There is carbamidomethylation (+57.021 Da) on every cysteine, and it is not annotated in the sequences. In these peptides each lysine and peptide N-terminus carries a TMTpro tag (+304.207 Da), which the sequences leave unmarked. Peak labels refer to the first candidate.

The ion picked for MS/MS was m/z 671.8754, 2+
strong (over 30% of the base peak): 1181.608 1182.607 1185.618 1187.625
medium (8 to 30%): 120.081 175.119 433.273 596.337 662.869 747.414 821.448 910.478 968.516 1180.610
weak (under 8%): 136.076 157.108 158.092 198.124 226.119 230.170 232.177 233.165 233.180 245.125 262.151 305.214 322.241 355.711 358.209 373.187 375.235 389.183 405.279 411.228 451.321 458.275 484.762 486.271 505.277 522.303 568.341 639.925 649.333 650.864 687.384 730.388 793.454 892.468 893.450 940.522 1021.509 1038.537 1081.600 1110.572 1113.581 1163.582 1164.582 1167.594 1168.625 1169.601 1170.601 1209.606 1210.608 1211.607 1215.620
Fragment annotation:
ion	m/z
y1 +R	175.119
y2 +S	262.151
y3 +I	375.235
y4 +F	522.303
y6 +PQ	747.414
y7 +Y	910.478
b1 +Q	433.273
b2 +Y	596.337
b4 +PQ	821.448
b5 +F	968.516
b6 +I	1081.600
b7 +S	1168.625
y1-H2O	157.108
y1-NH3	158.092
y2-NH3	245.125
y3-NH3	358.209
y4-NH3	505.277
y6-NH3	730.388
y7-H2O	892.468
y7-NH3	893.450
a1	405.279
a2	568.341
a4	793.454
a5	940.522
prec-H2O++	662.869
internal PQF	373.187
internal YPQ	389.183
internal PQFI	486.271
imm(F)	120.081
imm(Y)	136.076
cleaved tag	305.214
Proposed sequence: QYPQFISR
Chance of being right: 0.99
Modifications: only the fixed ones; Elemental formula: C56[13C]7H96N14[15N]2O16; Theoretical neutral mass: 1341.7366 Da; Mass error: -0.2 ppm; Cleavages seen: 6 of 7; Protein: 4-aminobutyrate aminotransferase, mitochondrial (Abat, P61922); Position in protein: 425-432; Observed mass: 1341.736 Da; Specificity: one end was not made by the enzyme; Residues the ladder does not order: P3-Q4

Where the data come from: Sampled organism(s): Mus musculus. The sample: extract: streptavidin-enriched biotinylated proteins; fraction: fraction 9. Digestion of the proteins employed trypsin. Fragmentation was done with HCD.